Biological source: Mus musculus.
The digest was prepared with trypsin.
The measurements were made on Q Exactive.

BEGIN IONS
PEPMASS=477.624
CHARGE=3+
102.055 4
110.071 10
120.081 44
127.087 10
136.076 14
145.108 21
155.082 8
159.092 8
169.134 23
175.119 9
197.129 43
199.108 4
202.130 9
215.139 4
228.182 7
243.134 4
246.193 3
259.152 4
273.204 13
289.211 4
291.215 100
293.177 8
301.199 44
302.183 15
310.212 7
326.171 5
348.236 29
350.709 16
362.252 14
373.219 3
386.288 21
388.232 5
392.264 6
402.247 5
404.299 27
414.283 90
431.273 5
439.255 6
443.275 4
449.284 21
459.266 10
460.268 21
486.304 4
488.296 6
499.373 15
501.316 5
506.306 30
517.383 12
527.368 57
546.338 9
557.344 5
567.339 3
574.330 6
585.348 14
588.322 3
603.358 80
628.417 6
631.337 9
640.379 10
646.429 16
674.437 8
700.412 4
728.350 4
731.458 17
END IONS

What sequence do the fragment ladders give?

The neutral mass is 1429.850 Da for the 3+ precursor at m/z 477.624.

The y-ion series, read from the C-terminus, with a start of 19.018 (water plus a proton):
y1 291.215: +272.197 = K(+144.10)
y2 348.236: +57.021 = G
y3 449.284: +101.048 = T
y4 506.306: +57.022 = G
y5 603.358: +97.052 = P
y6 700.412: +97.054 = P
Subtracting the last y ion from MH+: 730.45 = a gap, left open

The b-ion series, read from the N-terminus, with a start of 1.007 (one proton):
b1 202.130: +201.123 = G with the terminal +144.10
b2 301.199: +99.069 = V
b3 414.283: +113.084 = L/I
b4 527.368: +113.085 = L/I
b5 674.437: +147.069 = F
b6 731.458: +57.021 = G

The peptide (itraq4)-GVLLFGPPGTGK(itraq4) is the match, with a theoretical mass of 1429.854 Da. These steps cannot tell L from I.

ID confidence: near certain, 99%
Peak annotations:
  291.22 y1
  414.28 b3
  603.36 y5
  527.37 b4
  301.20 b2
  120.08 imm(F)
  506.31 y4
  348.24 y2
  449.28 y3
  386.29 a3
  145.11 tag ion
  731.46 b6
  350.71 y6 2+
  499.37 a4
  302.18 y5 2+
  585.35 y5-H2O
  273.20 a2
  127.09 internal-GP-CO
  202.13 b1
  674.44 b5
  293.18 y5-H2O 2+
  155.08 internal-GP
  488.30 y4-H2O
  431.27 y3-H2O
  700.41 y6